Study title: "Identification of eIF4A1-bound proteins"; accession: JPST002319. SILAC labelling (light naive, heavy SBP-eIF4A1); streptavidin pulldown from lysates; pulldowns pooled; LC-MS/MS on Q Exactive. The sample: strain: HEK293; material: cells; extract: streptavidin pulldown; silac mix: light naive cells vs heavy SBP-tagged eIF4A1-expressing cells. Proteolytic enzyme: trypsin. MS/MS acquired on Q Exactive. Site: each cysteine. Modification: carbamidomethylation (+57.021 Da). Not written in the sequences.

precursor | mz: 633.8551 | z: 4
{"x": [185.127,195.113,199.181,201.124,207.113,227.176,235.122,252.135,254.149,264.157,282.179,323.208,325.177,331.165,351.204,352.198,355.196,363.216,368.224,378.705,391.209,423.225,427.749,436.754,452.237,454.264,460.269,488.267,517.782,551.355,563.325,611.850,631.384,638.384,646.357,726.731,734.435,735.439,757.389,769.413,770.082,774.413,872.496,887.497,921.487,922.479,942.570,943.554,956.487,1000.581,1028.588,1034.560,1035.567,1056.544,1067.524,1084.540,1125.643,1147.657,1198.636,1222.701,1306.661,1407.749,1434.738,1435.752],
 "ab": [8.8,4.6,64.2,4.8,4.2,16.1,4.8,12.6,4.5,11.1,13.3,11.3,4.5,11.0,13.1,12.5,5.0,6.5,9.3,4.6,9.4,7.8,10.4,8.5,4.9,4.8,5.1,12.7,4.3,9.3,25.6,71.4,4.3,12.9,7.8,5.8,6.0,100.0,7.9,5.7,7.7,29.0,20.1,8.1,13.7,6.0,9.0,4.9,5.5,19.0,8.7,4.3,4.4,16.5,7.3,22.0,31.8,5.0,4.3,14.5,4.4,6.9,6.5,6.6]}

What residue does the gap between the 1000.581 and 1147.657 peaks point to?
Taking the difference yields 147.076, in agreement with phenylalanine (F), residue mass 147.068.

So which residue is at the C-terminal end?
R, arginine.

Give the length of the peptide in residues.
23 amino acid residues.

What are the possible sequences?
{"LLQGR(+10.01)PPLDFYPPGVHPSGLVPR(+10.01)": 0.99}

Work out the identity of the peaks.
| m/z | ion |
|---|---|
| 185.127 | y1 |
| 195.113 | internal-PP |
| 199.181 | a2 |
| 227.176 | b2 |
| 252.135 | internal-PPG |
| 254.149 | internal-PGV |
| 282.179 | y2 |
| 351.204 | internal-PPGV |
| 352.198 | internal-QGR(+10.01) |
| 355.196 | internal-PSGL |
| 368.224 | y7^2 |
| 391.209 | internal-PGVH |
| 423.225 | internal-PPLD |
| 427.749 | y8-18^2 |
| 436.754 | y8^2 |
| 454.264 | internal-PSGLV |
| 551.355 | y5 |
| 563.325 | y11^2 |
| 611.850 | y12^2 |
| 638.384 | y6 |
| 726.731 | y20^3 |
| 735.439 | y7 |
| 769.413 | y21^3 |
| 872.496 | y8 |
| 1000.581 | b9 |
| 1028.588 | y10 |
| 1125.643 | y11 |
| 1147.657 | b10 |
| 1222.701 | y12 |
| 1407.749 | b12 |

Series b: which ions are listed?
b2, b9, b10 and b12.

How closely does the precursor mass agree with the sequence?
The error is -0.1 ppm, given a calculated m/z of 633.8552.

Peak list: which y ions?
y1, y2, y5, y6, y7, y8, y10, y11, y12, y20 and y21.

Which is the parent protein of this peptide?
Protein PRRC2A (PRRC2A, P48634), residues 734 to 756.